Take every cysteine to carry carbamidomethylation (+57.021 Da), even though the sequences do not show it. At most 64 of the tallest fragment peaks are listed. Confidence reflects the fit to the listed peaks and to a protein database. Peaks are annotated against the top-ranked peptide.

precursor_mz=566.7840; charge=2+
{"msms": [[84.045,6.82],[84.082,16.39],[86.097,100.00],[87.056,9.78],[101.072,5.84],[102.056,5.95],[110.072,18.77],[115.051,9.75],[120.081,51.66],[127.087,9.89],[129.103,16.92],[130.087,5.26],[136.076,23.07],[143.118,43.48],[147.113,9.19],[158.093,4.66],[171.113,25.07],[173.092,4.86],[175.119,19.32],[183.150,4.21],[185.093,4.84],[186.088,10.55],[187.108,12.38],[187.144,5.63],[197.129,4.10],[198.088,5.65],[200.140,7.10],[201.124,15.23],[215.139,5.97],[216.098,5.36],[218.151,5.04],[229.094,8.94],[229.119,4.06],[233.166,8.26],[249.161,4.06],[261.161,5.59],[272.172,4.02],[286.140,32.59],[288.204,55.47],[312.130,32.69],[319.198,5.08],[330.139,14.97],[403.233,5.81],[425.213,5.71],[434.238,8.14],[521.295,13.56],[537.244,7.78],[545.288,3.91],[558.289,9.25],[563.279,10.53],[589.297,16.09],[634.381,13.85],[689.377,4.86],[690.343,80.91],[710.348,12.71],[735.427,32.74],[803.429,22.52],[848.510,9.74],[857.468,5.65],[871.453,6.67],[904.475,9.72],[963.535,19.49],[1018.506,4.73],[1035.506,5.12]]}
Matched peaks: y(1) = 175.119, y(2) = 288.204, y(3) = 403.233, y(5) = 589.297, y(6) = 690.343, y(7) = 803.429, y(8) = 904.475, b(1) = 115.051, b(2) = 229.094, b(3) = 330.139, y(1)-NH3 = 158.093, b(3)-H2O = 312.130, b(4)-H2O = 425.213, a(1) = 87.056, internal TA = 173.092, internal TI-CO = 187.144, internal TI-H2O = 197.129, internal NT-H2O = 198.088, internal DI-CO = 201.124, internal TI = 215.139, internal NT = 216.098, internal DI = 229.119, imm(L/I) = 86.097
Ranking:
1. (+43.01)-ANTITADDIR - very likely, 90%
Chemical formula: C45H77N15O19
Theoretical neutral mass: 1131.5520 Da
Share of listed intensity explained: 47%
Residues the ladder does not order: A6-D7

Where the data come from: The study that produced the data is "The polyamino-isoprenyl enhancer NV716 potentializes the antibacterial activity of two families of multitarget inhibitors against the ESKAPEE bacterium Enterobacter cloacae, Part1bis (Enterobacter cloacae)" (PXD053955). The biological source of the sample is Enterobacter cloacae. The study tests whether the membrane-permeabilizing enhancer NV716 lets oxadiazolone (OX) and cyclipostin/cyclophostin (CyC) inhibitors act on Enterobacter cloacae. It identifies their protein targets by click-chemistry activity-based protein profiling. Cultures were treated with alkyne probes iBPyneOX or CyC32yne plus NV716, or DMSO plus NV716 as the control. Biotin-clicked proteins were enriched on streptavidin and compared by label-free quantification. The protein sample was treated with trypsin for digestion. Data were collected on Q Exactive Plus. Multiply charged fragments may be listed at their singly charged m/z, since the data were charge-deconvoluted.